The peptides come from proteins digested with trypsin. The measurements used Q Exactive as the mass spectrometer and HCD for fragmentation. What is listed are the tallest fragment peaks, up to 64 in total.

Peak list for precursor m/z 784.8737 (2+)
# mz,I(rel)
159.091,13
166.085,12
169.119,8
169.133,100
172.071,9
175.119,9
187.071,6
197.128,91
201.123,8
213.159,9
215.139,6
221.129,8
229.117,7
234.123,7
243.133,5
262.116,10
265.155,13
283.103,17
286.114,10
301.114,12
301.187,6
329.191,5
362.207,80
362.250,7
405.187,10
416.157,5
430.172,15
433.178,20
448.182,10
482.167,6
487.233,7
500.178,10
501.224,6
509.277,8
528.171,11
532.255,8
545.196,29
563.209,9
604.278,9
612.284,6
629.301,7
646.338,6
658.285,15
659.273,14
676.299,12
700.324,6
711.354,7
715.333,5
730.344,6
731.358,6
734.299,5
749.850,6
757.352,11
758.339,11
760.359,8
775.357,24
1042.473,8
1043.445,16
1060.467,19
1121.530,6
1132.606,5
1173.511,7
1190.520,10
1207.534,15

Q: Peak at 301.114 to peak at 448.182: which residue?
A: The difference is 147.068, which corresponds to phenylalanine (F), residue mass 147.068.

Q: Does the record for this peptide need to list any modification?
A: No.

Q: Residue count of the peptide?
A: Number of residues: 14.

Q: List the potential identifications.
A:
- EGNFDLVGNNFPVF, probability 99%

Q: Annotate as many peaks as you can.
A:
166.085  y1
265.155  y2
362.207  y3
509.277  y4
187.071  b2
301.114  b3
448.182  b4
563.209  b5
676.299  b6
775.357  b7
1060.467  b10
1207.534  b11
283.103  b3-H2O
430.172  b4-H2O
545.196  b5-H2O
658.285  b6-H2O
659.273  b6-NH3
757.352  b7-H2O
758.339  b7-NH3
1043.445  b10-NH3
1190.520  b11-NH3
169.133  internal PV-CO
172.071  internal GN
197.128  internal PV
201.123  internal DL-CO
213.159  internal LV
229.117  internal DL
234.123  internal NF-CO
262.116  internal NF
286.114  internal GNN

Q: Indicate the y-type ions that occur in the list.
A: y1, y2, y3 and y4.

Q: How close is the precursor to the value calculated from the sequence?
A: That is an error of +1.4 ppm, since the calculated m/z is 784.8726.

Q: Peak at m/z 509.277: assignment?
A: The signal at m/z 509.277 is annotated y4: the last 4 residues (FPVF), charge 1+.

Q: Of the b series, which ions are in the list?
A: b2, b3, b4, b5, b6, b7, b10 and b11.